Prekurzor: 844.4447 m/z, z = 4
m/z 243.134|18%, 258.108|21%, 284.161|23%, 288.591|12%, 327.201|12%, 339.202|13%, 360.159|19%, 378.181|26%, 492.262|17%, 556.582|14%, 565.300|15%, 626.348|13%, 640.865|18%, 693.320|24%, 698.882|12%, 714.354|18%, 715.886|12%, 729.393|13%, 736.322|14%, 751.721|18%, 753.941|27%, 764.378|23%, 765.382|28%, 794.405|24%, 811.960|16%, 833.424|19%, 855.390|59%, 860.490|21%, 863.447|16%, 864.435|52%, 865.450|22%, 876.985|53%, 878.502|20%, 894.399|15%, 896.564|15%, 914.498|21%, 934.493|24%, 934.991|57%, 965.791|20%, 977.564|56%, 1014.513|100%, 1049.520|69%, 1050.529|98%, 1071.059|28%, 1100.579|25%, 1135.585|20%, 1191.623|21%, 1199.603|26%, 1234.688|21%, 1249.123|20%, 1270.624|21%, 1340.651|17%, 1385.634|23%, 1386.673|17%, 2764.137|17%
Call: [+43.0058]-VTLAHLTVVQELC[+57.0215]DMDLLKTPEHFPIRR
Chance of being right: 25%
Peak assignments:
m/z 243.134|18% n/a, 258.108|21% n/a, 284.161|23% n/a, 288.591|12% n/a, 327.201|12% internal-VVQ, 339.202|13% b3-H2O, 360.159|19% internal-MDL, 378.181|26% n/a, 492.262|17% n/a, 556.582|14% n/a, 565.300|15% b5, 626.348|13% n/a, 640.865|18% y10 2+, 693.320|24% n/a, 698.882|12% n/a, 714.354|18% n/a, 715.886|12% n/a, 729.393|13% n/a, 736.322|14% n/a, 751.721|18% n/a, 753.941|27% y12 2+, 764.378|23% n/a, 765.382|28% n/a, 794.405|24% n/a, 811.960|16% n/a, 833.424|19% n/a, 855.390|59% n/a, 860.490|21% b8-H2O, 863.447|16% n/a, 864.435|52% n/a, 865.450|22% n/a, 876.985|53% y14 2+, 878.502|20% b8, 894.399|15% n/a, 896.564|15% n/a, 914.498|21% n/a, 934.493|24% y15 2+, 934.991|57% n/a, 965.791|20% n/a, 977.564|56% b9, 1014.513|100% y16 2+, 1049.520|69% n/a, 1050.529|98% n/a, 1071.059|28% y17 2+, 1100.579|25% n/a, 1135.585|20% y18 2+, 1191.623|21% n/a, 1199.603|26% y19 2+, 1234.688|21% b11, 1249.123|20% y20 2+, 1270.624|21% n/a, 1340.651|17% n/a, 1385.634|23% n/a, 1386.673|17% n/a, 2764.137|17% n/a

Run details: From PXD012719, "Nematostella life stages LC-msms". The sample originates from Nematostella vectensis. Protein digestion was performed with trypsin. Fragmentation: HCD; instrument: Q Exactive.